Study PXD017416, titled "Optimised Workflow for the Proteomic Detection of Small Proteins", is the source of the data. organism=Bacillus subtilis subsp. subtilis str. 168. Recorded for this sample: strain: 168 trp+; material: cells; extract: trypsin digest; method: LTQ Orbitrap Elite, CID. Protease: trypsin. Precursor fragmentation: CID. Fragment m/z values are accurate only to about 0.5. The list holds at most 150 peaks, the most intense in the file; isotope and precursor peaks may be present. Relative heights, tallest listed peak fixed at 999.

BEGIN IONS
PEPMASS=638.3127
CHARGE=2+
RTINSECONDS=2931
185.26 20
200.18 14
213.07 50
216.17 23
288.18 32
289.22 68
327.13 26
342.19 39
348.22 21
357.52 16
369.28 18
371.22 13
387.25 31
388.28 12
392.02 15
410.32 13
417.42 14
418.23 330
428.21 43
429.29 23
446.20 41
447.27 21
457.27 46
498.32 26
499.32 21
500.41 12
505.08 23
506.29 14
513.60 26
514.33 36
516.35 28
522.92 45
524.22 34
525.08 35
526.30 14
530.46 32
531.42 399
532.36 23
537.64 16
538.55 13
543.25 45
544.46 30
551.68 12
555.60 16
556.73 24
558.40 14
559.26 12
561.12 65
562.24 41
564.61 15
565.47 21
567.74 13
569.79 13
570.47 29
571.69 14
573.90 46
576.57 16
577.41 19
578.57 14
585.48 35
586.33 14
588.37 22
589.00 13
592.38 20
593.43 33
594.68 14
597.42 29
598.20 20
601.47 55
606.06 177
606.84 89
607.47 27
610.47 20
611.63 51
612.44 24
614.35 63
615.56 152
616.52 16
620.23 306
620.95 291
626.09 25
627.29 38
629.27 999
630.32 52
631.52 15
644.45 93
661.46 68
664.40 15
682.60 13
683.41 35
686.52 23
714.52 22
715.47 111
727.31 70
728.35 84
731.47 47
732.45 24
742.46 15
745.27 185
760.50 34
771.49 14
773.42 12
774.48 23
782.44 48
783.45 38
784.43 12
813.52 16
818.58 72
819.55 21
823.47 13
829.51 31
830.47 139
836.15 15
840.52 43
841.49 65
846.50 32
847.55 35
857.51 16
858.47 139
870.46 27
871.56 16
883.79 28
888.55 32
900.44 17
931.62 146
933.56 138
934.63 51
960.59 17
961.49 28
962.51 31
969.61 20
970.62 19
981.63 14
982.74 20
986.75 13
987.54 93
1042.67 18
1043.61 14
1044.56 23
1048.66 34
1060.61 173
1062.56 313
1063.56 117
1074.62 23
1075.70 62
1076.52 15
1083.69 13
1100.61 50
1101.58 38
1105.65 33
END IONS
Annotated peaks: 216.17 -> b2, 289.22 -> y2, 327.13 -> b3-H2O, 418.23 -> y3, 428.21 -> b4-H2O, 446.20 -> b4, 514.33 -> y4-NH3, 531.42 -> y4, 532.36 -> y4+i, 543.25 -> b5-H2O, 614.35 -> b6-H2O, 629.27 -> parent-H2O²⁺, 644.45 -> y5, 715.47 -> y6, 727.31 -> b7-H2O, 728.35 -> b7-NH3, 745.27 -> b7, 830.47 -> y7, 840.52 -> b8-H2O, 858.47 -> b8, 931.62 -> y8, 987.54 -> b9, 1060.61 -> y9, 1101.58 -> b10
Potential peptides:
#1 (+57.02)-GTETDALIENR (confidence 0.60)
Precursor neutral mass: 1274.611 Da